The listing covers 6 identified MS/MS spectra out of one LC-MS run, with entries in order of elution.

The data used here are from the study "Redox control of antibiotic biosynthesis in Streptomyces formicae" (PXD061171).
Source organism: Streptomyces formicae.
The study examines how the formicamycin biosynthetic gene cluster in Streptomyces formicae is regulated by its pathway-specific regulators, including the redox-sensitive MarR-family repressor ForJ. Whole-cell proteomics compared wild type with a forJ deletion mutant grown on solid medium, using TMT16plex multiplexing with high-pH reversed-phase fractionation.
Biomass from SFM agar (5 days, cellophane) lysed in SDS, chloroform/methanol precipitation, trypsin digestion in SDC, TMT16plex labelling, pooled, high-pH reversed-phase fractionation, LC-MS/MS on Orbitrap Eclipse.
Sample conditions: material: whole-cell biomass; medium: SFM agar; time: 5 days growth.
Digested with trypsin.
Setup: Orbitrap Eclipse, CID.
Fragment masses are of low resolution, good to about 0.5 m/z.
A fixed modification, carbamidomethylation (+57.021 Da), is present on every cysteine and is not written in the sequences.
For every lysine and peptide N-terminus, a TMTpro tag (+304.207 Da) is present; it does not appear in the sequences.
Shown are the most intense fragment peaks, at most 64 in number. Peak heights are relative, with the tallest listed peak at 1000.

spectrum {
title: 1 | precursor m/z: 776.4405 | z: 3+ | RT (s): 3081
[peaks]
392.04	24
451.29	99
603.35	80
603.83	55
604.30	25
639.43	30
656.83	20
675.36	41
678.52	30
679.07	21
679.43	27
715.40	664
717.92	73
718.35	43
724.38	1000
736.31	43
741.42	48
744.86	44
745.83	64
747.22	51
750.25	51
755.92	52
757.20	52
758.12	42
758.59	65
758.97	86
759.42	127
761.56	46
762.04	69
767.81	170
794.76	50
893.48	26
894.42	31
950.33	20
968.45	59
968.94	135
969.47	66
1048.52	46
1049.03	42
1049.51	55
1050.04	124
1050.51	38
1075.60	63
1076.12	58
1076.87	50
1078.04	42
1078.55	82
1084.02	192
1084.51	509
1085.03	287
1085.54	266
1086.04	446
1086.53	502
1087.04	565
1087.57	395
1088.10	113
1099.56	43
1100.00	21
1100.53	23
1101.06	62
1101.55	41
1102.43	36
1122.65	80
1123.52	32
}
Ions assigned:
- 451.29: y1 +K
- 639.43: y3 +ST
- 1122.65: y8
- 717.92: y11^2 +GVR
- 968.94: y16^2
- 893.48: b6
- 950.33: b7 +G
- 1049.51: b8 +V
- 603.35: b9^2 +R
- 1123.52: y8 13C
Peptide: SPTSSEGVRPSVVTSTK
Certainty: probable, 90%
Alternatives: none in contention

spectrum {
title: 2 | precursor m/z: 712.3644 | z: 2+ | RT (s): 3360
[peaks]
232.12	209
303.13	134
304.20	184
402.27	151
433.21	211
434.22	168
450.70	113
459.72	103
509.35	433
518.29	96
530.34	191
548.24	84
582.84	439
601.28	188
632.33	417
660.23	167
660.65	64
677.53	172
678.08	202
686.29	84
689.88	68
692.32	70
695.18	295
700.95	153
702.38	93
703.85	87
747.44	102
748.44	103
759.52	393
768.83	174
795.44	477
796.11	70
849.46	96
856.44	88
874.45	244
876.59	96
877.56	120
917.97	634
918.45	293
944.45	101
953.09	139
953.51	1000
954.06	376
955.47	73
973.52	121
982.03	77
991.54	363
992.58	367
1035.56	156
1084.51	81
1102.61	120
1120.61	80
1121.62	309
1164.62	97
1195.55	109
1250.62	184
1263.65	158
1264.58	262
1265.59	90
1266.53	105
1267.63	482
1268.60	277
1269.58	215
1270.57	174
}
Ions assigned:
- 304.20: y2 +ER
- 433.21: y3 +E
- 548.24: y4 +D
- 677.53: y5 +E
- 747.44: b4
- 876.59: b5 +E
- 991.54: b6 +D
- 1120.61: b7 +E
- 660.23: y5-NH3
- 1102.61: b7-H2O
- 973.52: b6-H2O or y8-NH3
Peptide: ESLIEDEER
Certainty: probable, 90%
Alternatives: none in contention

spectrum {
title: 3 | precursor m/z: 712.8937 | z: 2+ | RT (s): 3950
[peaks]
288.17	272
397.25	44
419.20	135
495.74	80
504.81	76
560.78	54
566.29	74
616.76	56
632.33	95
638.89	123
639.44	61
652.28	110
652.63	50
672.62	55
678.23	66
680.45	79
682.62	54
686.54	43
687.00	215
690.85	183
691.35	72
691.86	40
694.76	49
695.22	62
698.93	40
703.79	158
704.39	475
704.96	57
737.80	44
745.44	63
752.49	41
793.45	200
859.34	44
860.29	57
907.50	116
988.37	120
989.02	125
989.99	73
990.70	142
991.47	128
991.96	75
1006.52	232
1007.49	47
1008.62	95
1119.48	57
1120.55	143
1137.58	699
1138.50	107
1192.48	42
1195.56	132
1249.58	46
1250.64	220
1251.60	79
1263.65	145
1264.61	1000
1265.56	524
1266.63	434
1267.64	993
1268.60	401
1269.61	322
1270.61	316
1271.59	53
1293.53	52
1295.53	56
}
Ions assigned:
- 288.17: y2 +LR
- 632.33: y5 +NTE
- 745.44: y6 +I
- 1006.52: y8 +FN
- 419.20: b1 +N
- 566.29: b2 +F
- 680.45: b3 +N
- 793.45: b4 +I
- 907.50: b5 +N
- 1008.62: b6 +T
- 1137.58: b7 +E
- 1250.64: b8 +L
- 1119.48: b7-H2O
- 1120.55: b7-NH3
- 652.28: a3
- 703.79: prec-H2O^2
- 1007.49: y8 13C
- 1138.50: b7 13C
- 1251.60: b8 13C
Peptide: NFNINTELR
Certainty: secure, 99%
Alternatives: none in contention

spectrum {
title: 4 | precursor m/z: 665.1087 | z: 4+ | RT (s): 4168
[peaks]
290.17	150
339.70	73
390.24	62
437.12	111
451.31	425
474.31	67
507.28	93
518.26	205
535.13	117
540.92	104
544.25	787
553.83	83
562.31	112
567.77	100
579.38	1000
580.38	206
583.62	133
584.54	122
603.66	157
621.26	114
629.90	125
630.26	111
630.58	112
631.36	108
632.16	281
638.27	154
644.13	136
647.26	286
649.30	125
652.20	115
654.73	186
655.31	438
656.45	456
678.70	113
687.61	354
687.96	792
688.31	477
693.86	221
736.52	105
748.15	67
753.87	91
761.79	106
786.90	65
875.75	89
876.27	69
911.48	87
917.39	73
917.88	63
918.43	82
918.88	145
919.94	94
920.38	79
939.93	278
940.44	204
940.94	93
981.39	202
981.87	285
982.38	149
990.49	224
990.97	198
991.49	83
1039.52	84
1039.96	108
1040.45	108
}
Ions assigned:
- 451.31: y1 +K
- 579.38: y2 +Q
- 339.70: y3^2 +V
- 390.24: y4^2 +T
- 474.31: b6^2
- 688.31: b9^2 +WQN
- 876.27: b12^2 +FNN
- 939.93: b14^2 +GA
- 990.49: b15^2 +T
- 1039.96: b16^2 +V
- 562.31: y2-NH3
- 580.38: y2 13C
Peptide: HALTGYWQNFNNGATVQK
Certainty: secure, 99%
Alternatives: none in contention

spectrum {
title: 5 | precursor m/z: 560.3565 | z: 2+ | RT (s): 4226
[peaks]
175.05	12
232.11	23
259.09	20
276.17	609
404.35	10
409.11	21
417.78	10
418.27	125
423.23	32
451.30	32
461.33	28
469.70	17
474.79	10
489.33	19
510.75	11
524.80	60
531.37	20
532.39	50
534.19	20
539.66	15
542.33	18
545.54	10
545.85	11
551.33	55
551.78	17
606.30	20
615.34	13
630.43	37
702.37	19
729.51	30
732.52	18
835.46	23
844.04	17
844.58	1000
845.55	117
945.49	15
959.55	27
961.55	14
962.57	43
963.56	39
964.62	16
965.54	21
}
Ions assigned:
- 276.17: y2 +TR
- 418.27: b1 +L
- 630.43: b3 +LV
- 729.51: b4 +V
- 844.58: b5 +D
- 551.33: prec-H2O^2
- 845.55: b5 13C
Peptide: LLVVDTR
Certainty: secure, 99%
Alternatives: none in contention

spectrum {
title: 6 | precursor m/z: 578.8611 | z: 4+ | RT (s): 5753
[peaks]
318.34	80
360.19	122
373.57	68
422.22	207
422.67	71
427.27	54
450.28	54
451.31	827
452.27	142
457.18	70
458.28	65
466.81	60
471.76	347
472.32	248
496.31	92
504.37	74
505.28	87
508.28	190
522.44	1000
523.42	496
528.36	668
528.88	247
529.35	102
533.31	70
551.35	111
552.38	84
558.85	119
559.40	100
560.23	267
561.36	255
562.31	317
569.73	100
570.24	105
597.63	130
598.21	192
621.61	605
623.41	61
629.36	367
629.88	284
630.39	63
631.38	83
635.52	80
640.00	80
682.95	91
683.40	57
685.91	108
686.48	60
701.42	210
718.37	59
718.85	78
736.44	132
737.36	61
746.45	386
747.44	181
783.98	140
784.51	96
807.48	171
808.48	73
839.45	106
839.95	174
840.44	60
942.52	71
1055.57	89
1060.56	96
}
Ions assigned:
- 451.31: y1 +K
- 522.44: y2 +A
- 635.52: y3 +L
- 318.34: y3^2
- 629.36: y11^2
- 685.91: y12^2 +L
- 783.98: y14^2 +PV
- 560.23: b3 +ALA
- 631.38: b4 +A
- 746.45: b5 +D
- 942.52: b7 +PV
- 471.76: b7^2
- 1055.57: b8 +L
- 528.36: b8^2
- 682.95: b11^2 +PLV
- 839.95: b16^2
- 504.37: y2-H2O
- 505.28: y2-NH3
- 452.27: y1 13C
- 747.44: b5 13C
Peptide: ALAADPVLPLVAGGGALAK
Certainty: probable, 90%
Alternatives: none in contention